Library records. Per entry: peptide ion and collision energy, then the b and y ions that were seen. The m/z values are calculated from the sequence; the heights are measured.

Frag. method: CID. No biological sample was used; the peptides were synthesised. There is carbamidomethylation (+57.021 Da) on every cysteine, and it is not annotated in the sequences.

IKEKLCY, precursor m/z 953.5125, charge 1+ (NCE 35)
342.112,4 y2
371.229,14 b3
455.196,3 y3
499.324,32 b4
583.291,32 y4
612.408,49 b5
712.333,39 y5
772.439,100 b6
840.428,8 y6

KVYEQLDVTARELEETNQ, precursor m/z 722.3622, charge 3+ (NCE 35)
261.119,6 y2
362.167,6 y3
438.727,2 b7++
488.261,2 b8++
491.210,8 y4
520.277,2 b4
538.785,3 b9++
545.262,2 y9++
574.303,2 b10++
595.786,3 y10++
620.252,13 y5
645.320,2 y11++
648.335,7 b5
652.354,17 b11++
759.376,2 y13++
761.419,1 b6
773.417,79 b13++
823.405,1 y14++
837.938,90 b14++
862.379,7 y7
876.446,2 b7
887.926,3 y15++
902.460,51 b15++
952.984,94 b16++
969.458,4 y16++
975.515,2 b8
1010.005,100 b17++
1018.480,6 y8

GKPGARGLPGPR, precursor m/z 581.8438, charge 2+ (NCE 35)
175.119,4 y1
186.124,7 b2
272.172,5 y2
284.172,2 b6++
312.682,2 b7++
329.193,4 y3
340.198,7 b4
376.730,2 y7++
411.235,4 b5
412.248,4 y8++
417.751,2 b9++
426.246,34 y4
446.262,5 b10++
489.286,100 y10++
494.788,4 b11++
539.330,12 y5
553.333,27 y11++
567.336,27 b6
596.352,45 y6
624.358,4 b7
737.442,32 b8
752.453,4 y7
834.494,4 b9
880.511,4 y9
891.516,12 b10
977.564,7 y10
988.569,11 b11

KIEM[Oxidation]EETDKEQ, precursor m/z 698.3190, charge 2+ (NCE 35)
276.119,8 y2
371.229,8 b3
404.214,25 y3
513.208,4 y8++
519.241,4 y4
560.763,21 b9++
620.289,33 y5
625.284,100 b10++
634.272,33 y10++
647.307,8 b5
749.331,12 y6
776.349,21 b6
877.397,8 b7
878.374,12 y7
992.424,67 b8
1025.409,17 y8
1120.519,50 b9
1154.452,17 y9
1249.562,21 b10
1267.536,12 y10

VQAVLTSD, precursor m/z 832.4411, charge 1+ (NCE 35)
299.171,36 b3
322.124,10 y3
398.240,44 b4
435.209,17 y4
511.324,100 b5
534.277,28 y5
605.314,40 y6
612.372,87 b6
699.404,80 b7
733.373,1 y7